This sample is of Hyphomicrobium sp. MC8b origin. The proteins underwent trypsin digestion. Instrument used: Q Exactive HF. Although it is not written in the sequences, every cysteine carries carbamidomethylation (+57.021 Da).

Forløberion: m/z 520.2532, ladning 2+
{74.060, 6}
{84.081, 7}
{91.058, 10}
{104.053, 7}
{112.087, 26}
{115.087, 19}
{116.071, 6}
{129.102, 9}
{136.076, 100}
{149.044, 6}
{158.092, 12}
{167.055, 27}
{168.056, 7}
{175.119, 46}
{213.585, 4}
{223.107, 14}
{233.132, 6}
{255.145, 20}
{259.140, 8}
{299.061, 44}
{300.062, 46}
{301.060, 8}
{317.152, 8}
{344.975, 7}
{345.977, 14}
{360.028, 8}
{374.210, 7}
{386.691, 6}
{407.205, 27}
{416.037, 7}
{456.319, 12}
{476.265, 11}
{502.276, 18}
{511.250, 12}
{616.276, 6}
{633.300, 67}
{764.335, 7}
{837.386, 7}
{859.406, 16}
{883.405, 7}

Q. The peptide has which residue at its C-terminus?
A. R = arginine.

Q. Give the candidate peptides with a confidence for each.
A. YSRPEMTR [0.98]

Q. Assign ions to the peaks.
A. imm(Y) (136.076), b5 (633.300), y1 (175.119), b3 (407.205), imm(R-NH3) (112.087), y7-NH3 (859.406), a2 (223.107), parent-H2O²⁺ (511.250), y1-NH3 (158.092), b5²⁺ (317.152), y2-NH3 (259.140), imm(M) (104.053), b6 (764.335), imm(T) (74.060), y6-NH3²⁺ (386.691), b5-NH3 (616.276)

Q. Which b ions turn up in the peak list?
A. b3, b5 and b6.